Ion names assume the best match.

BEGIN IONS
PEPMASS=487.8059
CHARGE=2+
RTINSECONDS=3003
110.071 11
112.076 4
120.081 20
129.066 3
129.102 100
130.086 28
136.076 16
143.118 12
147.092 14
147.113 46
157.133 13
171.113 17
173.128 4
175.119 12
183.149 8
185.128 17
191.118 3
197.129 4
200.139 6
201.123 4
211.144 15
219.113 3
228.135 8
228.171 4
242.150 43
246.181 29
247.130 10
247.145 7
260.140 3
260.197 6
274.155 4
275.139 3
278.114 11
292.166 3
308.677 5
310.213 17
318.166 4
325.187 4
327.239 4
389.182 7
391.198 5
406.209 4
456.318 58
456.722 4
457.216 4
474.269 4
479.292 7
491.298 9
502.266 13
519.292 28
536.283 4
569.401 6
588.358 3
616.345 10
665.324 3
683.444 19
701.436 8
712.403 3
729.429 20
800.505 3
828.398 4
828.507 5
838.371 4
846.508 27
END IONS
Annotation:
m/z 129.102: y1-H2O
m/z 130.086: y1-NH3
m/z 136.076: immonium Y
m/z 147.113: y1
m/z 183.149: int. IP-CO
m/z 200.139: int. NI-CO
m/z 211.144: int. IP
m/z 228.135: int. NI
m/z 228.171: y2-H2O
m/z 246.181: y2
m/z 274.155: b2-H2O
m/z 275.139: b2-NH3
m/z 278.114: int. YN
m/z 292.166: b2
m/z 308.677: b5++
m/z 310.213: int. PIV
m/z 325.187: int. NIP
m/z 389.182: b3-NH3
m/z 391.198: int. YNI
m/z 406.209: b3
m/z 456.318: y4
m/z 479.292: parent-NH3++
m/z 491.298: a4
m/z 502.266: b4-NH3
m/z 519.292: b4
m/z 569.401: y5
m/z 616.345: b5
m/z 683.444: y6
m/z 701.436: a6
m/z 712.403: b6-NH3
m/z 729.429: b6
m/z 846.508: y7
Sequence: KYNIPIVK
Conf.: 0.99
Elemental formula: C47H79N11O11
Precursor error: +1.2 ppm
Cleavages seen: 7 of 7
Neutral mass: 973.597 Da
Stretches of unproven order: none

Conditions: Protease: trypsin. Setup: Orbitrap Exploris 480, HCD.